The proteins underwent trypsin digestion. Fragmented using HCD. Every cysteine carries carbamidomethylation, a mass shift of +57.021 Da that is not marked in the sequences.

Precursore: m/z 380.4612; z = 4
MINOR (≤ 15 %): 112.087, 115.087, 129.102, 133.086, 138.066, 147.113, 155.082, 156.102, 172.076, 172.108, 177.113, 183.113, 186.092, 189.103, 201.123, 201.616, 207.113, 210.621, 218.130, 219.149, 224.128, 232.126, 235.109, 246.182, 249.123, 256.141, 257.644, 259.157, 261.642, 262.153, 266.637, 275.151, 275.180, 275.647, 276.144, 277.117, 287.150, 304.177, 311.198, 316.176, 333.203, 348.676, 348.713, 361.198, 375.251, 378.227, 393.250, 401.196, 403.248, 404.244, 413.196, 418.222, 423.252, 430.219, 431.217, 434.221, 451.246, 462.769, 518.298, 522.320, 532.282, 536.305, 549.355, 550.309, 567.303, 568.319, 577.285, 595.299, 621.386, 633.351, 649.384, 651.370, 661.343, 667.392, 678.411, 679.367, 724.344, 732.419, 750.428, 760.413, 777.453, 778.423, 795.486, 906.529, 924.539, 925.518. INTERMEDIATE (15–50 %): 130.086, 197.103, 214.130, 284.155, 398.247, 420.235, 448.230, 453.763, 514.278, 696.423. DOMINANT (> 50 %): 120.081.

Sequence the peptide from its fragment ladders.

The uncharged mass of the precursor at m/z 380.4612 (4+) is 1517.816 Da.

y ions in order from the C-terminus, measured from water plus a proton (19.018):
y1 147.113: +128.095 = K
y2 246.182: +99.069 = V
y3 393.250: +147.068 = F
y4 549.355: +156.105 = R
y5 696.423: +147.068 = F
y6 795.486: +99.063 = V
y7 924.539: +129.053 = E
The whole peptide (MH+) lies 594.28 above the last y ion, matching a stretch that the mass alone does not identify

The b ladder begins at 1.007 (a proton) and is read from the N-terminus:
b2 214.130: +213.123 = a gap that may be G + R, or N + V (this step gives no order)
b3 361.198: +147.068 = F
b4 448.230: +87.032 = S
b5 595.299: +147.069 = F
b6 724.344: +129.045 = E

Together the steps give <gap 213.123>FSFEVFRFVK, with each open stretch written as its mass.

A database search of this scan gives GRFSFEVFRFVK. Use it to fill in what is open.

GR accounts for the 213.123 gap (calc. 213.123).
The whole peptide comes to 1517.814 Da, against 1517.816 measured.

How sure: firm
Peak assignments: y_1 (147.113), y_2 (246.182), y_3 (393.250), y_4 (549.355), y_4 2+ (275.180), y_5 (696.423), y_5 2+ (348.713), y_6 (795.486), y_6 2+ (398.247), y_7 (924.539), y_7 2+ (462.769), y_8 2+ (536.305), b_2 (214.130), b_3 (361.198), b_4 (448.230), b_5 (595.299), b_6 (724.344), y_1-H2O (129.102), y_1-NH3 (130.086), y_7-H2O (906.529), y_7-H2O 2+ (453.763), b_2-NH3 (197.103), b_4-H2O (430.219), b_5-H2O (577.285), a_3 (333.203), a_4 (420.235), a_5 (567.303), FS-CO internal (207.113), FS internal (235.109), FE-CO internal (249.123), FE internal (277.117), RF internal (304.177), VFR internal (403.248), FRF internal (451.246), R-NH3 immonium (112.087), F immonium (120.081)